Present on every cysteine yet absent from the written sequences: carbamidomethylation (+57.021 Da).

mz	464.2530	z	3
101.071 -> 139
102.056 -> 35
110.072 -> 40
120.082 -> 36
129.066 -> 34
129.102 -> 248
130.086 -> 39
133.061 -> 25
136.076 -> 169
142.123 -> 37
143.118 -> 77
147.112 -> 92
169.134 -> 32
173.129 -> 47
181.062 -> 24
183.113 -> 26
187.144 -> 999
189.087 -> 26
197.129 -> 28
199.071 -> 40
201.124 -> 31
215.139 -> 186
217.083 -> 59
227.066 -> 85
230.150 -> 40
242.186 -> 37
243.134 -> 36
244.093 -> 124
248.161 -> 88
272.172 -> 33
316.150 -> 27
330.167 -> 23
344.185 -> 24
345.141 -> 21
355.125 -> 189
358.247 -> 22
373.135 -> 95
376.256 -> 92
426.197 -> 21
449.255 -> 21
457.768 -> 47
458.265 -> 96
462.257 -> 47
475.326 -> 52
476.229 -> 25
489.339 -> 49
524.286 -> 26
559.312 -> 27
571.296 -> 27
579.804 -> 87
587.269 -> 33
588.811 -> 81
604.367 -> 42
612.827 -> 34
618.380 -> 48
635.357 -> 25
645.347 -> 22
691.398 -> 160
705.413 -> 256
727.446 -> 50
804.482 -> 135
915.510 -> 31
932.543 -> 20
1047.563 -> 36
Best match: TLEDQVSELKTK [55%] or TLEDQLSEVKTK [40%]
More than one sequence is compatible with the scan.
Peak annotations (best match): imm. Q = 101.071; imm. E = 102.056; y(1)-H2O = 129.102; y(1)-NH3 = 130.086; y(1) = 147.112; a(2) = 187.144; internal-SE-CO = 189.087; b(2)-H2O = 197.129; internal-SE-H2O = 199.071; b(2) = 215.139; internal-SE = 217.083; y(2)-H2O = 230.150; internal-LK = 242.186; internal-LE = 243.134; internal-DQ = 244.093; y(2) = 248.161; internal-VSE = 316.150; internal-SEL = 330.167; b(3) = 344.185; internal-EDQ-H2O = 355.125; y(3)-H2O = 358.247; internal-EDQ = 373.135; y(3) = 376.256; y(8)-H2O++ = 457.768; y(8)-NH3++ = 458.265; y(4) = 489.339; y(9)++ = 524.286; y(10)-H2O++ = 579.804; b(5) = 587.269; y(10)++ = 588.811; y(5) = 618.380; y(11)++ = 645.347; y(6) = 705.413; y(7) = 804.482; y(8)-NH3 = 915.510; y(8) = 932.543; y(9) = 1047.563

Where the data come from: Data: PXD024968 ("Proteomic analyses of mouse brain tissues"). Sample: Mus musculus. The peptides come from proteins digested with trypsin. How were the spectra acquired? On Q Exactive HF, using HCD.